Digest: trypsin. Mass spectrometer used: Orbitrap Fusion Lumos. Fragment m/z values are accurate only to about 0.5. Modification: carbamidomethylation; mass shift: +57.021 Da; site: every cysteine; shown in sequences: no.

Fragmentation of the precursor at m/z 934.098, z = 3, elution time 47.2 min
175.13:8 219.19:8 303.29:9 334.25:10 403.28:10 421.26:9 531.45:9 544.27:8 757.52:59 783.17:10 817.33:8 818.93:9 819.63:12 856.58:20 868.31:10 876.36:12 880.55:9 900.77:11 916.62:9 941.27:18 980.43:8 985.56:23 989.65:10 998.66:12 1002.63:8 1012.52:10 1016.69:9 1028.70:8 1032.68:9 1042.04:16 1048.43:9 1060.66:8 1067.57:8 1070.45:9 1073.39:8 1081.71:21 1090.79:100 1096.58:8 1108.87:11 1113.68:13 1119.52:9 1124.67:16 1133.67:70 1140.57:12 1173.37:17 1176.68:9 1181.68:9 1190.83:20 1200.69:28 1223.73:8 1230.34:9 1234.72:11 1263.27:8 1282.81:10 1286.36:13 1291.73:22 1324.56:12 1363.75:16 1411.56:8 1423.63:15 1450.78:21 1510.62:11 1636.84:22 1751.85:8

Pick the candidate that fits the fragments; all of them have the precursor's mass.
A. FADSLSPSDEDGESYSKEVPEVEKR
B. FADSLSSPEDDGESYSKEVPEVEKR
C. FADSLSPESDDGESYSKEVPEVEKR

A, sequence FADSLSPSDEDGESYSKEVPEVEKR. The matched b and y ions number 24 for A, 22 for B and 22 for C.

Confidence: very high
Assigned peaks:
175.13: y1 +R
303.29: y2 +K
531.45: y4 +VE
757.52: y6 +PE
856.58: y7 +V
985.56: y8 +E
1113.68: y9 +K
1200.69: y10 +S
1363.75: y11 +Y
1450.78: y12 +S
1636.84: y14 +GE
818.93: y14^2
1751.85: y15 +D
941.27: y16^2 +E
998.66: y17^2 +D
1042.04: y18^2 +S
1090.79: y19^2 +P
1133.67: y20^2 +S
1190.83: y21^2 +L
1291.73: y23^2 +DS
219.19: b2 +FA
334.25: b3 +D
421.26: b4 +S
1096.58: y9-17
989.65: y17-18^2
1081.71: y19-18^2
1181.68: y21-18^2
1282.81: y23-18^2
403.28: b4-18 or b8^2
876.36: y15^2 or b24^3